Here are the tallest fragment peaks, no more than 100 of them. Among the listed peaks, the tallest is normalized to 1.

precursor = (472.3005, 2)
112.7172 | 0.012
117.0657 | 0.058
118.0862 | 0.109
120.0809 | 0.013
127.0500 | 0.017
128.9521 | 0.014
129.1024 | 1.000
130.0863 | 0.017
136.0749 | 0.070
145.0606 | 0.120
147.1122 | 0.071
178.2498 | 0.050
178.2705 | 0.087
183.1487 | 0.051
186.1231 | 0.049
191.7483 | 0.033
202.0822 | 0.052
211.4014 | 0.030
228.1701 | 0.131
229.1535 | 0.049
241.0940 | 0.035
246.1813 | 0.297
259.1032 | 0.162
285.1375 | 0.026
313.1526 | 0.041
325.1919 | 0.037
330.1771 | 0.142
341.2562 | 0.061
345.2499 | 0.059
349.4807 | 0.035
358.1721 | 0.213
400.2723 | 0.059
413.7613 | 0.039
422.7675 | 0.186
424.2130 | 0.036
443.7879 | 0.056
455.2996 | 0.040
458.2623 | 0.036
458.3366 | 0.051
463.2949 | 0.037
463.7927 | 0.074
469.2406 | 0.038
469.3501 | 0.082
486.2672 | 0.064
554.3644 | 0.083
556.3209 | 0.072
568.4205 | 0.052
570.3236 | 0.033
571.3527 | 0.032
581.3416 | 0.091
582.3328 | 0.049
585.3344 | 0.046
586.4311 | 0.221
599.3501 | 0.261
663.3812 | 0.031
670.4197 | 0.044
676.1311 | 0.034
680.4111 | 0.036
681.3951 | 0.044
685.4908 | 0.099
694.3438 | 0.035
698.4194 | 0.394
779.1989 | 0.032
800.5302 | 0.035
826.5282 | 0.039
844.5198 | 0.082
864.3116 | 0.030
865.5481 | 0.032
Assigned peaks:
a2+	117.0657
y1+	118.0862
b2-H2O+	127.0500
b2+	145.0606
internal-SN	202.0822
y2-H2O+	228.1701
y2-NH3+	229.1535
b3-H2O+	241.0940
y2+	246.1813
b3+	259.1032
a4+	330.1771
internal-VKI	341.2562
y3+	345.2499
b4+	358.1721
y7++	400.2723
b8++	413.7613
y8++	443.7879
internal-NVKI	455.2996
y4+	458.3366
prec-H2O++	463.2949
b5-NH3+	469.2406
internal-KIVK	469.3501
b5+	486.2672
a6+	571.3527
b6-H2O+	581.3416
y5+	586.4311
b6+	599.3501
a7+	670.4197
b7-H2O+	680.4111
b7-NH3+	681.3951
y6+	685.4908
b7+	698.4194
Proposed sequence: GSNVKIVKV [0.99]
Calculated mass: 942.5862 Da
Precursor error: +0.2 ppm
Explained intensity: 55%
From protein: ATP synthase F(1) complex subunit epsilon, mitochondrial (ATP5F1E, P56381)
Measured neutral mass: 942.586 Da

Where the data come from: The origin of the sample is Homo sapiens. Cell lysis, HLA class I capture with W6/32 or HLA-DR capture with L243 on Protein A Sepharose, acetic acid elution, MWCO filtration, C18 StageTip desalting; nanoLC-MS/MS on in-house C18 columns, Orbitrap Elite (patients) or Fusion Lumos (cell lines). The sample: clinical group: acute myeloid leukemia; extract: HLA-bound peptides (immunoprecipitation). The peptides were analyzed without enzymatic digestion. Fragmentation = HCD.